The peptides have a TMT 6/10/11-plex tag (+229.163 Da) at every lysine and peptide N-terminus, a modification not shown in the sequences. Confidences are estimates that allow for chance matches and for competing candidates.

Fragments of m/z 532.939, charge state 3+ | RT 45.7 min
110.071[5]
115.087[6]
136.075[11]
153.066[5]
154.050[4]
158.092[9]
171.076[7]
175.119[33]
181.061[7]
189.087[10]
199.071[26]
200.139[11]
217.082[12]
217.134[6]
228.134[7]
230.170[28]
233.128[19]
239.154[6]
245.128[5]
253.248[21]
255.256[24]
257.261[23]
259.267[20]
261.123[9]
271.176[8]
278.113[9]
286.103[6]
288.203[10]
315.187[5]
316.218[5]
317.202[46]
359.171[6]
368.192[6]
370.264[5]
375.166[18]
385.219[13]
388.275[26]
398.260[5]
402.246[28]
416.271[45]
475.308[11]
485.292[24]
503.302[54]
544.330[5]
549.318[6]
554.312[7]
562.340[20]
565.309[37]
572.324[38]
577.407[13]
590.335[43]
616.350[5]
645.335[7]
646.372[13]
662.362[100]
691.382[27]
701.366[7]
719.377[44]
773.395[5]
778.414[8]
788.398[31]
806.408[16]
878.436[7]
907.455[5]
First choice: SVSSESEP(ox)FNLR, medium
Neutral mass: 1595.795 Da
Peaks accounted for: 158.092 is y1-NH3, 175.119 is y1, 189.087 is internal SE-CO, 199.071 is internal SE-H2O, 200.139 is internal NL-CO, 217.082 is internal SE, 228.134 is internal NL, 230.170 is whole tag, 233.128 is internal P(ox)F-CO, 261.123 is internal P(ox)F, 271.176 is y2-NH3, 288.203 is y2, 317.202 is b1, 375.166 is internal P(ox)FN, 385.219 is y3-NH3, 388.275 is a2, 398.260 is b2-H2O, 402.246 is y3, 416.271 is b2, 475.308 is a3, 485.292 is b3-H2O, 503.302 is b3, 549.318 is y4, 562.340 is a4, 572.324 is b4-H2O, 590.335 is b4, 645.335 is y5-NH3, 662.362 is y5, 691.382 is a5, 701.366 is b5-H2O, 719.377 is b5, 773.395 is y6-H2O, 778.414 is a6, 788.398 is b6-H2O, 806.408 is b6, 878.436 is y7

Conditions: Derived from Lathyrus oleraceus subsp. oleraceus. Sample conditions: material: seed protein isolate. For digestion, trypsin was used. Spectra from Q Exactive.